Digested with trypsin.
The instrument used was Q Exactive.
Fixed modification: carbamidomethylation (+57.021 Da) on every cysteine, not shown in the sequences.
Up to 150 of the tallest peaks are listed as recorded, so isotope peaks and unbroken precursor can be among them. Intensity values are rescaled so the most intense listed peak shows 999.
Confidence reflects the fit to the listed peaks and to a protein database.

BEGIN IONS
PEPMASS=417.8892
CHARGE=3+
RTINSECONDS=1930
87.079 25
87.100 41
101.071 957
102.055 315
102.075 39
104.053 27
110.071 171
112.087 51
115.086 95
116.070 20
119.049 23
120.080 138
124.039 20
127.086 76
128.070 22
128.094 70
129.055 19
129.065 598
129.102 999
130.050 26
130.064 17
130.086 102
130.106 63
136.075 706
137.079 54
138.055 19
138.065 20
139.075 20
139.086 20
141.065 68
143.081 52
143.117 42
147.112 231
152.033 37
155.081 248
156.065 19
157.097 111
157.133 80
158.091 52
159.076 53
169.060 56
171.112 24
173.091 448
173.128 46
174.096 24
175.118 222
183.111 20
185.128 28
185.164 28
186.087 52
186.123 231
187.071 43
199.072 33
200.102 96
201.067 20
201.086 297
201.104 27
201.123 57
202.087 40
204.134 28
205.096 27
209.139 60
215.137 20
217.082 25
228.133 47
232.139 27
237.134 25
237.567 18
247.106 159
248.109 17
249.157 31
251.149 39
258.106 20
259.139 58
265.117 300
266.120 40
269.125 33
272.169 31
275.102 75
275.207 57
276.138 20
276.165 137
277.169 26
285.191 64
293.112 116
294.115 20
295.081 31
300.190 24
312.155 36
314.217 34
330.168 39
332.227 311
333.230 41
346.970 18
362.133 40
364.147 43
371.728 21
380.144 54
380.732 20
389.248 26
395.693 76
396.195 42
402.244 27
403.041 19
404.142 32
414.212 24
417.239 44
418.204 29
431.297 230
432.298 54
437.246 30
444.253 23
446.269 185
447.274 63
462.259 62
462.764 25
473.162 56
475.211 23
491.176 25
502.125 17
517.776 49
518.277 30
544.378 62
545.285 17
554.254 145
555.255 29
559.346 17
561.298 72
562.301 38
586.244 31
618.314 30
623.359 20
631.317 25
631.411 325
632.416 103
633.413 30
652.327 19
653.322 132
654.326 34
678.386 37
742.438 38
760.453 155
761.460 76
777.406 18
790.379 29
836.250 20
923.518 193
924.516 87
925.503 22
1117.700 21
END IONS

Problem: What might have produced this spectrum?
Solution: GAAEYESLVGKK, probability 99%

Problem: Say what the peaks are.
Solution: 147.112: y1, 275.207: y2, 332.227: y3, 431.297: y4, 544.378: y5, 631.411: y6, 760.453: y7, 380.732: y7(2+), 923.518: y8, 462.259: y8(2+), 129.065: b2, 200.102: b3, 129.102: y1-18, 130.086: y1-17, 314.217: y3-18, 742.438: y7-18, 371.728: y7-18(2+), 517.776: y9-18(2+), 101.071: a2, 285.191: int(VGK), 300.190: int(SLV), 362.133: int(YES-18), 364.147: int(AEY), 380.144: int(YES), 102.055: immonium E, 136.075: immonium Y, 102.075: a2+i, 137.079: immonium Y+i, 201.104: b3+i, 333.230: y3+i, 432.298: y4+i, 462.764: y8(2+)+i, 518.277: y9-18(2+)+i, 632.416: y6+i, 761.460: y7+i, 924.516: y8+i

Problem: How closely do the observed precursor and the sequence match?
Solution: The theoretical m/z is 417.8908, which gives an error of -3.9 ppm.

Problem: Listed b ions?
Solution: b2 and b3.